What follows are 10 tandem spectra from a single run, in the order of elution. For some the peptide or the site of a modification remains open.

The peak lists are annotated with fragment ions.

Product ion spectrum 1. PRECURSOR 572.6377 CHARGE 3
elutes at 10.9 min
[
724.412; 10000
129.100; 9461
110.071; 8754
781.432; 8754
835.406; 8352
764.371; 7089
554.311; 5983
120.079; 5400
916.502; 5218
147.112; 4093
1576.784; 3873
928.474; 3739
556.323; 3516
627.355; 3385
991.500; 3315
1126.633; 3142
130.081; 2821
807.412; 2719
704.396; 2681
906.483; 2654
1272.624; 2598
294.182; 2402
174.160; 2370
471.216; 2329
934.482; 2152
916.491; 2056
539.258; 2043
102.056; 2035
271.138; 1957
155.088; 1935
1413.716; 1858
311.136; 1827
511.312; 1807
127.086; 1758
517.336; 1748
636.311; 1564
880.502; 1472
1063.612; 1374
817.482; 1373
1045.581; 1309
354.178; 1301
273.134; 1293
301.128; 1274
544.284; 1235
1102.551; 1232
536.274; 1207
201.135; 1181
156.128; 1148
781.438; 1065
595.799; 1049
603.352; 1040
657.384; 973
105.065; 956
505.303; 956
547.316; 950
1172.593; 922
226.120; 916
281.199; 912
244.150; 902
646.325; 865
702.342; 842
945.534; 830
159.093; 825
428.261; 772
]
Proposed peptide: unassigned

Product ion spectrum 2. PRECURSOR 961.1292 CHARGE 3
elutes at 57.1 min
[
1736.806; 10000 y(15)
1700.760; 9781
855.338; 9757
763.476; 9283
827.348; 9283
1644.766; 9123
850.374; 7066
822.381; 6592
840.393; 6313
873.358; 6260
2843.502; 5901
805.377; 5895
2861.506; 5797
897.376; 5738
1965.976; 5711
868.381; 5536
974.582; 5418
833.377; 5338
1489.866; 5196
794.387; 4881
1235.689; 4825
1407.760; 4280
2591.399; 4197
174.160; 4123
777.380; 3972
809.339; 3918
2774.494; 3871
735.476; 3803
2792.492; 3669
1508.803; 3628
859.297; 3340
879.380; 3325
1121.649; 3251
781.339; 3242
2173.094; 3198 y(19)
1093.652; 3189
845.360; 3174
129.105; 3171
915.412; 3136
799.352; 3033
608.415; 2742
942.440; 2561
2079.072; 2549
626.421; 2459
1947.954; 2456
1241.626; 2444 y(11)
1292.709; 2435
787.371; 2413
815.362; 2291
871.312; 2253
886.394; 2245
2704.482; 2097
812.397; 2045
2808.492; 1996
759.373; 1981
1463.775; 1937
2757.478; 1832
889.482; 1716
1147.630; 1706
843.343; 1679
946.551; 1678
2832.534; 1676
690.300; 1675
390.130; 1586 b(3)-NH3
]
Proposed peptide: QYDSDVPLLLM(+15.99)NSFNTDNDTAHLIK selected as M+1 (tentative) or Q(+0.98)YDSDVPLLLM(+15.99)NSFNTDNDTAHLIK (doubtful)
Either deamidation, or the instrument picked a heavier isotope.

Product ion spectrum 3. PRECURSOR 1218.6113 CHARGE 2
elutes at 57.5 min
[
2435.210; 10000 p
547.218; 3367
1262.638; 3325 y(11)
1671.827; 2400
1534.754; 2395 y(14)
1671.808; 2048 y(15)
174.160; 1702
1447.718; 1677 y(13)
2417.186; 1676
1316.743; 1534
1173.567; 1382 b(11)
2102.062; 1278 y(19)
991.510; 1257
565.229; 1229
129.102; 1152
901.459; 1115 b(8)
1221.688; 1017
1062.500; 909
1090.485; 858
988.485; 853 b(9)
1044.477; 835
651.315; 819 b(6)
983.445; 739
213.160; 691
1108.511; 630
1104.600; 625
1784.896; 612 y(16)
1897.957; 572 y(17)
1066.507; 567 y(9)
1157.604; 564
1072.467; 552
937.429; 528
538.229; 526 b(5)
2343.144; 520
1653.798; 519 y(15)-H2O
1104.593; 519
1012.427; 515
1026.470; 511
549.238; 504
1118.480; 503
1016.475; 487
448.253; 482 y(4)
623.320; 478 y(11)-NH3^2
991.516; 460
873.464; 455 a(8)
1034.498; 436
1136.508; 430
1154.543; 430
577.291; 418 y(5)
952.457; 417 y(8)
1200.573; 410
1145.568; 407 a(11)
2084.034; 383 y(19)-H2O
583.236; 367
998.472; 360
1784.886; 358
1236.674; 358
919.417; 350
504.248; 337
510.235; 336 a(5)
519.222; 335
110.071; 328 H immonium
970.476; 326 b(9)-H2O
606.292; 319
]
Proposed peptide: FADGFLIHSGQPVNDFIETATR selected as M+1 (confident)

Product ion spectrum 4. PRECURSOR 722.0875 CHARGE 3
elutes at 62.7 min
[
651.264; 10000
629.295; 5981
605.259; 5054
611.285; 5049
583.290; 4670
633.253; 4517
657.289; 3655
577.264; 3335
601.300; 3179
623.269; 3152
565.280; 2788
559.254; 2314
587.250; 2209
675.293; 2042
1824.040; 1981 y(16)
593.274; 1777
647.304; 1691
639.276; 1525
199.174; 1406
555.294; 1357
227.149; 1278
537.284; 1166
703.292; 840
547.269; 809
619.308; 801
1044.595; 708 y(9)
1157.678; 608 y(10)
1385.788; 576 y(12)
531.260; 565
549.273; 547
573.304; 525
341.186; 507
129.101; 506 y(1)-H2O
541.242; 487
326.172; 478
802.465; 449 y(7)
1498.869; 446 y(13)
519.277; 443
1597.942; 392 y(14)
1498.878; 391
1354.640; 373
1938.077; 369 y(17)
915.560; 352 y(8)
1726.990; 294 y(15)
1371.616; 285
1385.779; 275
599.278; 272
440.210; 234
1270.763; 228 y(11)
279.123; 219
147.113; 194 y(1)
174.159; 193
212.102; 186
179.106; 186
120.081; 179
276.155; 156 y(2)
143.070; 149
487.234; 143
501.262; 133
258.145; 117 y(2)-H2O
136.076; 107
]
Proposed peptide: ILNPEVIDLIELKPTSIEK (fairly confident)

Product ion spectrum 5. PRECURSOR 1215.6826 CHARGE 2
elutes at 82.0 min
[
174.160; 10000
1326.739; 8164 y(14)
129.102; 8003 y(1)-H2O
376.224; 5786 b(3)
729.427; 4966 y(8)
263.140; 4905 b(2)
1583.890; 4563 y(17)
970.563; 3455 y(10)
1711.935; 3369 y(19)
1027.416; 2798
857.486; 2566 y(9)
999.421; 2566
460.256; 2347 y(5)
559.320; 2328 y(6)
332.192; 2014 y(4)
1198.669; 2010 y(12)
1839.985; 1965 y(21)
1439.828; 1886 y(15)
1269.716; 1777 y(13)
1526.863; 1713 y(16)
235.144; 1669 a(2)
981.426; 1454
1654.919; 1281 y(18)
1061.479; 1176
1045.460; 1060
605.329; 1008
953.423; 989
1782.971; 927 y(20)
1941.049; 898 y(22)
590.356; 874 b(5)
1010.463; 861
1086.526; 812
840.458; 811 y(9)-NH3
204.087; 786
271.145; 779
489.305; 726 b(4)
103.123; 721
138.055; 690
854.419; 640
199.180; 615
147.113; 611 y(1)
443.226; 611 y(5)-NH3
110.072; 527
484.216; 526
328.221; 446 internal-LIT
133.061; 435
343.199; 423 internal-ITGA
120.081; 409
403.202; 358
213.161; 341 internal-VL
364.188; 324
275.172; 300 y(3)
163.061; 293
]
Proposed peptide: YVLITGAGAGSIGAEVLQGLVQGGAK selected as M+1 (fairly confident)

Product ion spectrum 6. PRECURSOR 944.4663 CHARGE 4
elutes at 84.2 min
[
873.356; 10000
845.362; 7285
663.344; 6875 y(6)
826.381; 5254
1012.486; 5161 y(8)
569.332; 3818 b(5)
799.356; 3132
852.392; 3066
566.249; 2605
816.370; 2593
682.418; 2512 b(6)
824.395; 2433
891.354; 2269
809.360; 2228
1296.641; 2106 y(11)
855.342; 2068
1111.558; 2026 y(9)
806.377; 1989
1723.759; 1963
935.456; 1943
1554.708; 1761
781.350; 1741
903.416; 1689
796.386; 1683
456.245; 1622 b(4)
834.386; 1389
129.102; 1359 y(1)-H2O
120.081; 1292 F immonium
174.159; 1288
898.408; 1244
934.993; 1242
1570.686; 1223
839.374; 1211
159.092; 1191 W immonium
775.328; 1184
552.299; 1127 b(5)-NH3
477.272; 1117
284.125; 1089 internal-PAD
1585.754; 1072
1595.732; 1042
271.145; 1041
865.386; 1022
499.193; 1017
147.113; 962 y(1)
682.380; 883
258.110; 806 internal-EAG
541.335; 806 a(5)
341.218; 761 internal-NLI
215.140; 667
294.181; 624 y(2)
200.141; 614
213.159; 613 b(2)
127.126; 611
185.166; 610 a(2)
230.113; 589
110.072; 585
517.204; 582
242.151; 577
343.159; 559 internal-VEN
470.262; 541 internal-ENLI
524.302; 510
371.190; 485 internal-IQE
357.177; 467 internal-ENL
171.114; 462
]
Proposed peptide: IVENLIPADPANPDSTEM(+15.99)LIQEAGQVWYPNSAFK selected as M+1 (tentative) or IVENLIP(+15.99)ADPANPDSTEMLIQEAGQVWYPNSAFK selected as M+1 (doubtful) or IVENLIPADP(+15.99)ANPDSTEMLIQEAGQVWYPNSAFK selected as M+1 (doubtful) or IVENLIPADPANP(+15.99)DSTEMLIQEAGQVWYPNSAFK selected as M+1 (doubtful)
Localization is not certain.

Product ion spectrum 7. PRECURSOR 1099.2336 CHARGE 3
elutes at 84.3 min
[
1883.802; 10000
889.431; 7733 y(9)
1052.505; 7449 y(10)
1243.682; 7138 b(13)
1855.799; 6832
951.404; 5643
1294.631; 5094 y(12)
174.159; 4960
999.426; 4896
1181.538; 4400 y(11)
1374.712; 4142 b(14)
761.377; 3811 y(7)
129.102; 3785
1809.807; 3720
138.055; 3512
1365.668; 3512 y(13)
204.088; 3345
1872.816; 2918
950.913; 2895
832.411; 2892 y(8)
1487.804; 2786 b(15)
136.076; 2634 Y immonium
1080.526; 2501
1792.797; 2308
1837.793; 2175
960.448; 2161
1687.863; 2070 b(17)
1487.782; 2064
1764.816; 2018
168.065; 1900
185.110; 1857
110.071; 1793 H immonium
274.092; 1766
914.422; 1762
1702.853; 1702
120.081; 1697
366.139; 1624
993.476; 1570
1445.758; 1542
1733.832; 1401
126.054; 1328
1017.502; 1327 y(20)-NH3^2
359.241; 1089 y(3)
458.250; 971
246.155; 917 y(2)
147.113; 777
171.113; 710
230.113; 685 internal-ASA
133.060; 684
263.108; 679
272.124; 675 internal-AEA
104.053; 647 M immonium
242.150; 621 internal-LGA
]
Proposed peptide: LLGAHIIGPNAGEMIAEAGLALEYGASAEDIAR selected as M+2 (fairly confident)

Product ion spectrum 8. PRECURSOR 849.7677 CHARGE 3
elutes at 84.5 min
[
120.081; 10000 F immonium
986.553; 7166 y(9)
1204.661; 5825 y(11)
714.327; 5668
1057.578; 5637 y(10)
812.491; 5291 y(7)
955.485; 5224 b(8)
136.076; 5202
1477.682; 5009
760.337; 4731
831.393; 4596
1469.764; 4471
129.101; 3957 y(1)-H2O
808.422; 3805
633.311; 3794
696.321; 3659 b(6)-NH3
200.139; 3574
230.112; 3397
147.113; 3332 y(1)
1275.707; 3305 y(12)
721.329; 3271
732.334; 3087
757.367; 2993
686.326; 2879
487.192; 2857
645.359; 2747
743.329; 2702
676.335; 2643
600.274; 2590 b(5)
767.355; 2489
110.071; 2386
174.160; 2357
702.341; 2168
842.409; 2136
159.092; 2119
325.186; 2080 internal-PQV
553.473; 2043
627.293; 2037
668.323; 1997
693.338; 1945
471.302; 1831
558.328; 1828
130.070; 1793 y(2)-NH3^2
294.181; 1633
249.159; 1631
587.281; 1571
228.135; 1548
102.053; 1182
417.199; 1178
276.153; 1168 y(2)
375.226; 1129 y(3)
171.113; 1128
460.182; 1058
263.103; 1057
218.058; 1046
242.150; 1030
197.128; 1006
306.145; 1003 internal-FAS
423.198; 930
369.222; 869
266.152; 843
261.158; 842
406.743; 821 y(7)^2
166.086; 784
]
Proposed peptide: NDQELIELCNVAFASSPQVLVEK selected as M+1 (fairly confident)

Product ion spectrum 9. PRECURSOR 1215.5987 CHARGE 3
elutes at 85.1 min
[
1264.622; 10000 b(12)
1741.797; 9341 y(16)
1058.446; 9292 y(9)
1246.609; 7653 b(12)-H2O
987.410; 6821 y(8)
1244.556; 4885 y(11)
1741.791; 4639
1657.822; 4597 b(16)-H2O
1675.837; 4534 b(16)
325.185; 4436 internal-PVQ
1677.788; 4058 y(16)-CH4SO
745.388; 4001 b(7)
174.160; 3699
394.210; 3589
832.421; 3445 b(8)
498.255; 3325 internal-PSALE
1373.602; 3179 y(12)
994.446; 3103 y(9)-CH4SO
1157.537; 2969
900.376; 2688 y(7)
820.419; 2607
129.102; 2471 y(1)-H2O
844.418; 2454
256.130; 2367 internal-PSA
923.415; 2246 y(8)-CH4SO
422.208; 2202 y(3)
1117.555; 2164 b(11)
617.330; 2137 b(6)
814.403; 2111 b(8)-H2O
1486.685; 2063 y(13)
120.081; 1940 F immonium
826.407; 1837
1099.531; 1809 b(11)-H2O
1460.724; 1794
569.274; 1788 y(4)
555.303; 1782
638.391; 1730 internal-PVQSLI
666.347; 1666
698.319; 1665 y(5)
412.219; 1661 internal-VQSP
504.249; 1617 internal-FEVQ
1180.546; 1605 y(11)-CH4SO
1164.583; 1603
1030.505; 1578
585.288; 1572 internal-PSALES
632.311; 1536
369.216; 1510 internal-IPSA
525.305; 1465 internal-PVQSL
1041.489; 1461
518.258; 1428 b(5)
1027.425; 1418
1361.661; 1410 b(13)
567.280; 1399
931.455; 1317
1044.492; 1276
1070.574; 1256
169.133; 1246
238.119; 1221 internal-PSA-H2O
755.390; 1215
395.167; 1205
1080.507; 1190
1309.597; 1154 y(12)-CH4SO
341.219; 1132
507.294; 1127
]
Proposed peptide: IAGFEVQSPTSFPVQSLIPSALESVASSDEFM(+15.99)QK selected as M+2 (fairly confident) or IAGFEVQSPTSFPVQ(+0.98)SLIPSALESVASSDEFM(+15.99)QK selected as M+1 (doubtful)
Either deamidation, or the instrument picked a heavier isotope.

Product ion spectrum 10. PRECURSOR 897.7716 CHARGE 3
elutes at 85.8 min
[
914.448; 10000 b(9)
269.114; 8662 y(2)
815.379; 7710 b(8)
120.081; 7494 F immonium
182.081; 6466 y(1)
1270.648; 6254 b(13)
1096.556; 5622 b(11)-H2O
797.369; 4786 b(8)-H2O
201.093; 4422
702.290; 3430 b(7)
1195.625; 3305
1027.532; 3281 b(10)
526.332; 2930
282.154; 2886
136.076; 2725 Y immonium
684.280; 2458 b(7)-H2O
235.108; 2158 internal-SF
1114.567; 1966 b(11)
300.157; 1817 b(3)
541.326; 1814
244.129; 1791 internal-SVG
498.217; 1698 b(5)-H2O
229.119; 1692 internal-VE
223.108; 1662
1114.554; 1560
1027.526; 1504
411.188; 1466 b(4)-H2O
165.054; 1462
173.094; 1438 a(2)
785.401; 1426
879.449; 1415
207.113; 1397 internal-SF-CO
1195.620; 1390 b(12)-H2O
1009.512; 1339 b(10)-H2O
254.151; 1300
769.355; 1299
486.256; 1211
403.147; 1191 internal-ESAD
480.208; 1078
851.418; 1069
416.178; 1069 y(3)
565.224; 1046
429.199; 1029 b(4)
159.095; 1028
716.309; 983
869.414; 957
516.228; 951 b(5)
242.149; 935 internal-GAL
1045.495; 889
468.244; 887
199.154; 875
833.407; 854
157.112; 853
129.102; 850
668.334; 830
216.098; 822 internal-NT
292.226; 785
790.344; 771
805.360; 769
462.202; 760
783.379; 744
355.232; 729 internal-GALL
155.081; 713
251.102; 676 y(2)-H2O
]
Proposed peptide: EAVESADLVLSVGALLSDFNTGSFSY (fairly confident)

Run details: The digestion used trypsin.